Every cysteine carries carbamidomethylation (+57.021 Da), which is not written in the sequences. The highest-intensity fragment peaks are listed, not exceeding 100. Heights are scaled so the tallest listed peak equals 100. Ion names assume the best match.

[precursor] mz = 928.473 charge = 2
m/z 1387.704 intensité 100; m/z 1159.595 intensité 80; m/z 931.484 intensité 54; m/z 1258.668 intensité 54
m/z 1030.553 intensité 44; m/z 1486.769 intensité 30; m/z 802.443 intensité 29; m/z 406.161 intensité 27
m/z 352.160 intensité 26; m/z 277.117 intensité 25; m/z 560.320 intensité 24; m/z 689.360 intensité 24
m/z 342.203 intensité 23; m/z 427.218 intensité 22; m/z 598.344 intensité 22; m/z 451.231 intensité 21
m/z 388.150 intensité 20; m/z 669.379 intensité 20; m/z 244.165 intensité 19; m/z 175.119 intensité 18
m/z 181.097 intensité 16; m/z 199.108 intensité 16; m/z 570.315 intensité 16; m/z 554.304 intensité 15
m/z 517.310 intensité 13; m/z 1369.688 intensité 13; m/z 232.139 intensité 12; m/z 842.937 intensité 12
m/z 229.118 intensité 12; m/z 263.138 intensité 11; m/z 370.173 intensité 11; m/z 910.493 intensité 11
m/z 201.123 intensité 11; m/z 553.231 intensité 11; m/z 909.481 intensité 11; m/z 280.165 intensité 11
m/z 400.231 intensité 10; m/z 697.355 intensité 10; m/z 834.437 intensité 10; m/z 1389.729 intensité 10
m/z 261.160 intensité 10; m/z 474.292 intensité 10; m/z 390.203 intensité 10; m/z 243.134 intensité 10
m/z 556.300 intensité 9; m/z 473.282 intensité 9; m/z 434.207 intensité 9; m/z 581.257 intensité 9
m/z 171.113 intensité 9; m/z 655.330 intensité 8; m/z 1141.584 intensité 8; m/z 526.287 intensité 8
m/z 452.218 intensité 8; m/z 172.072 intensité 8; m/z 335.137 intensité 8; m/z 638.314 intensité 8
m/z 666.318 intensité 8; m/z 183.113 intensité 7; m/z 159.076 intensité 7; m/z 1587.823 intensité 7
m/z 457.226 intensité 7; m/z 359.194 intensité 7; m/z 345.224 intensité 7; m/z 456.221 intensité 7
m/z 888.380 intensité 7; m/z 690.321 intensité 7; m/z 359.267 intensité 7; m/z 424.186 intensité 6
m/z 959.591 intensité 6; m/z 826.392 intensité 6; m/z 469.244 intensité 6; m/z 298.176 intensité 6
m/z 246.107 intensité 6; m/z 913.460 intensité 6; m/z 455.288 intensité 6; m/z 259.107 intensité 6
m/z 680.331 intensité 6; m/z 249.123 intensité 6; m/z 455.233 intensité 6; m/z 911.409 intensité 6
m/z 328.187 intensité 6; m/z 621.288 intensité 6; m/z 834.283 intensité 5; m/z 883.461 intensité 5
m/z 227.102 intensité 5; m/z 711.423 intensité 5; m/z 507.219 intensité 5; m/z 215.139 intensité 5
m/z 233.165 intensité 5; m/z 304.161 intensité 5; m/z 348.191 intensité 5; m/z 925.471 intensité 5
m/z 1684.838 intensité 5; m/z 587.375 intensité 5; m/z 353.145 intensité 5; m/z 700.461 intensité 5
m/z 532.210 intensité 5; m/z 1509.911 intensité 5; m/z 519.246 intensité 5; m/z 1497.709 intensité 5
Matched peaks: 175.119: y_1 +R, 232.139: y_2 +G, 345.224: y_3 +L, 473.282: y_5 +GA, 560.320: y_6 +S, 689.360: y_7 +E, 802.443: y_8 +L, 931.484: y_9 +E, 1030.553: y_10 +V, 1159.595: y_11 +E, 1258.668: y_12 +V, 1387.704: y_13 +E, 1486.769: y_14 +V, 1587.823: y_15 +T, 842.937: y_16²⁺ +P, 172.072: b_2 +GN, 370.173: b_4 +PT, 469.244: b_5 +V, 697.355: b_7 +EV, 826.392: b_8 +E, 925.471: b_9 +V, 913.460: y_9-H2O, 1141.584: y_11-H2O, 1369.688: y_13-H2O, 834.437: y_16-NH3²⁺, 352.160: b_4-H2O, 353.145: b_4-NH3, 451.231: b_5-H2O, 452.218: b_5-NH3, 581.257: b_6-NH3, 680.331: b_7-NH3, 171.113: int. LG, 181.097: int. PT-H2O, 183.113: int. TV-H2O, 199.108: int. PT, 201.123: int. TV, 215.139: int. EL-CO, 229.118: int. VE, 243.134: int. EL, 280.165: int. PTV-H2O, 298.176: int. PTV, 328.187: int. VEV, 342.203: int. VEL, 427.218: int. PTVE, 457.226: int. VEVE, 526.287: int. PTVEV, 655.330: int. PTVEVE
Possible identities: {"GNPTVEVEVELESGALGR": "99%"}
Mods: none
Elemental formula: C78H130N22O30
Explained intensity: 63%
Protein match: Enolase (eno, O66778)
Protein's organism: Aquifex aeolicus
Residues whose order the peaks leave open: G1-N2, G14-A15

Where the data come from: The sample under study is from Aquifex aeolicus. Sample conditions: strain: VF5; material: cells; medium: SME mineral medium with thiosulfate under H2/CO2; time: late exponential phase; extract: total protein extract (5% SDS), S-Trap digestion. Protease for the digest: trypsin. The measurements used Q Exactive as the mass spectrometer and HCD for fragmentation.